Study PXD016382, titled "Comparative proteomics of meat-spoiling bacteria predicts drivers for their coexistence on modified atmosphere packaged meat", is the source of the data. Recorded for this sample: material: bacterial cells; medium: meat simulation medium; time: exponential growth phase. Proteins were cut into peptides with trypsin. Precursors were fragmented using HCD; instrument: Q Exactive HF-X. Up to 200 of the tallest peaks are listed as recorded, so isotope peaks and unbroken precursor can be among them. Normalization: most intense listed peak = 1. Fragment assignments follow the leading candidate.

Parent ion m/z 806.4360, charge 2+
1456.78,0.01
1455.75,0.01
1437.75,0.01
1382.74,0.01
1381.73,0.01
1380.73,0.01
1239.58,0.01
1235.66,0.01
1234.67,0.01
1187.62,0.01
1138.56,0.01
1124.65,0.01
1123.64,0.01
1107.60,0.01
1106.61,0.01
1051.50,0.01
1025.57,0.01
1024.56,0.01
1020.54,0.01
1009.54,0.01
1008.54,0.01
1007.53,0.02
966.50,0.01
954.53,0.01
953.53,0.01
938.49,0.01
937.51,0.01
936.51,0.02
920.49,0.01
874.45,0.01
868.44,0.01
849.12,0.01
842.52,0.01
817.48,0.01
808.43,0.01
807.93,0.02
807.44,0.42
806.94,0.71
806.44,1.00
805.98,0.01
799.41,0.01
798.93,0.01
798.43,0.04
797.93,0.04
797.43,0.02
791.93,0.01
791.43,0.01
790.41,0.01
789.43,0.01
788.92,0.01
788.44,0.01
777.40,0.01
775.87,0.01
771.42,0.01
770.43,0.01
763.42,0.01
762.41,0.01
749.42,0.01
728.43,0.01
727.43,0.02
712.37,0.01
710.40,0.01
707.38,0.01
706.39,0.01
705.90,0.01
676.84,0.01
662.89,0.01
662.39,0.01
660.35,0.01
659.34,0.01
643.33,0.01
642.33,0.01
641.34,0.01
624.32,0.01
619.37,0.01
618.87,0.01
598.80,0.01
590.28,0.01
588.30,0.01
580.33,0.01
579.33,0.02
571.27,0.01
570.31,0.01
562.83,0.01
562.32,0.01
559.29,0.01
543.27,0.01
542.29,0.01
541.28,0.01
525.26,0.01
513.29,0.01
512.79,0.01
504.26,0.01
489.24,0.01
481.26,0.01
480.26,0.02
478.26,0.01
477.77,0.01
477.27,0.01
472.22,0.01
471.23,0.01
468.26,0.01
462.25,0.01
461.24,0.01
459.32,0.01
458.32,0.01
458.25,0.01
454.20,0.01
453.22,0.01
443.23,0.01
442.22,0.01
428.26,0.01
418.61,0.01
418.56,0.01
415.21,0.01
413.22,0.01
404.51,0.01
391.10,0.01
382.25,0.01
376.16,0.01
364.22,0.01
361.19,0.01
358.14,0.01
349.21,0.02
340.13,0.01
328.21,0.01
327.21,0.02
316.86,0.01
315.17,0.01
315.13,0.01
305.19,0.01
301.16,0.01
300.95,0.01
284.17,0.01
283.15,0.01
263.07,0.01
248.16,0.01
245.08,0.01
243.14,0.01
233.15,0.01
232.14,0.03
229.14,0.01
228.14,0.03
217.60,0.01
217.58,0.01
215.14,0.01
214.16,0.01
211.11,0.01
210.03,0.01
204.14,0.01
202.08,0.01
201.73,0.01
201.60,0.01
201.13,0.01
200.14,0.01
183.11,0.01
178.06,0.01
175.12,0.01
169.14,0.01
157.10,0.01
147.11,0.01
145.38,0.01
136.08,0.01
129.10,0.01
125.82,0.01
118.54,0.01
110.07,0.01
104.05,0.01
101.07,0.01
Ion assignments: 175.12 (y1 +R); 232.14 (y2 +G); 361.19 (y3 +E); 727.43 (y6 +PLR); 953.53 (y8 +PE); 477.27 (y8 2+); 1024.56 (y9 +A); 512.79 (y9 2+); 1123.64 (y10 +V); 562.32 (y10 2+); 618.87 (y11 2+ +L); 662.39 (y12 2+ +S); 705.90 (y13 2+ +S); 749.42 (y14 2+ +S); 202.08 (b2 +NS); 376.16 (b4 +SS); 489.24 (b5 +L); 588.30 (b6 +V); 659.34 (b7 +A); 1380.73 (b13); 1437.75 (b14 +G); 710.40 (y6-NH3); 936.51 (y8-NH3); 468.26 (y8-H2O 2+); 1007.53 (y9-NH3); 1106.61 (y10-NH3); 358.14 (b4-H2O); 471.23 (b5-H2O); 472.22 (b5-NH3); 570.31 (b6-H2O); 571.27 (b6-NH3); 641.34 (b7-H2O); 642.33 (b7-NH3); 1234.67 (b12-NH3); 461.24 (a5); 797.43 (parent-H2O 2+); 797.93 (parent-NH3 2+); 806.44 (parent 2+); 233.15 (y2 isotope); 477.77 (y8 2+ isotope); 513.29 (y9 2+ isotope); 562.83 (y10 2+ isotope); 619.37 (y11 2+ isotope); 643.33 (b7-NH3 isotope); 662.89 (y12 2+ isotope); 798.43 (parent-NH3 2+ isotope); 798.93 (parent-NH3 2+ 2nd isotope); 806.94 (parent 2+ isotope); 807.44 (parent 2+ 2nd isotope); 937.51 (y8-NH3 isotope); 954.53 (y8 isotope); 1008.54 (y9-NH3 isotope); 1009.54 (y9-NH3 2nd isotope); 1025.57 (y9 isotope); 1124.65 (y10 isotope); 1235.66 (b12-NH3 isotope); 1381.73 (b13 isotope); 1382.74 (b13 2nd isotope)
Rank 1: NSSSLVAPEPLREGR - 0.99
Molecular formula: C67H114N22O24
Precursor error: +12.3 ppm
Share of listed intensity explained: 83%
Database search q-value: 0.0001
Protein match: Dihydrolipoamide acetyltransferase component of pyruvate dehydrogenase complex (KII88_07210, A0AB35G0A4)
Order taken from the database: P8-E9, P10-R12